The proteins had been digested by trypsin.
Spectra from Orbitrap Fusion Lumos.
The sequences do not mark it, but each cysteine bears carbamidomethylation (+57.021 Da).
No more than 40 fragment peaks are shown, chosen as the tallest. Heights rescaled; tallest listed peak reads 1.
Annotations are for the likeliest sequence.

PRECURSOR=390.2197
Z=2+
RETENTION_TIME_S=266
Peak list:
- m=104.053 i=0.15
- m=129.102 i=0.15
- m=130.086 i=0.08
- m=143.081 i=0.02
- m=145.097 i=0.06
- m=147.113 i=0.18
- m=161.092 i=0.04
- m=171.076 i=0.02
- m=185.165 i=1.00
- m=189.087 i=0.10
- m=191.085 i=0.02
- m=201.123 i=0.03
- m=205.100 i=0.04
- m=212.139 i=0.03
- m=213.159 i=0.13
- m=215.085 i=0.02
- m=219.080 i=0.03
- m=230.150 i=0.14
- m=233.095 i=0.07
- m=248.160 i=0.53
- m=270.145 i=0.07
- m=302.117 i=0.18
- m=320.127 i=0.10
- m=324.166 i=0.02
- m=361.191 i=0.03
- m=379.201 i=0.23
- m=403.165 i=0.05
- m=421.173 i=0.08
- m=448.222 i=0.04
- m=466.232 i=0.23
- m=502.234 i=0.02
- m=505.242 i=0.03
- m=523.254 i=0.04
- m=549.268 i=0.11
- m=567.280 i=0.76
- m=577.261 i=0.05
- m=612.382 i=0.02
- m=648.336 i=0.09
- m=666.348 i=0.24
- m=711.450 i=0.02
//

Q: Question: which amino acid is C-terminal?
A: The residue is lysine (K).

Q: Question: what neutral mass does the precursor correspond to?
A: The m/z less the proton mass (1.00728), all multiplied by 2, is 778.425 Da.

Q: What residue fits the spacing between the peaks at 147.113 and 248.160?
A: They sit 101.047 apart, and that matches threonine (T) (residue mass 101.048).

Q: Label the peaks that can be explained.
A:
147.113 → y1 +K
248.160 → y2 +T
379.201 → y3 +M
466.232 → y4 +S
567.280 → y5 +T
666.348 → y6 +V
213.159 → b2 +LV
129.102 → y1-H2O
130.086 → y1-NH3
230.150 → y2-H2O
361.191 → y3-H2O
448.222 → y4-H2O
549.268 → y5-H2O
648.336 → y6-H2O
185.165 → a2
161.092 → internal-TS-CO
171.076 → internal-TS-H2O
189.087 → internal-TS
191.085 → internal-SM-CO
201.123 → internal-VT
205.100 → internal-MT-CO
215.085 → internal-MT-H2O
219.080 → internal-SM
233.095 → internal-MT
302.117 → internal-TSM-H2O
320.127 → internal-TSM
421.173 → internal-TSMT
104.053 → imm. M

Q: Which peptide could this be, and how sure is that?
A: LVTSMTK (confident)

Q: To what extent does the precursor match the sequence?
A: Against the calculated m/z of 390.2202, the error is -1.3 ppm.

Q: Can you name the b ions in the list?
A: b2.

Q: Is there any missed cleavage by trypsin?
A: No missed sites.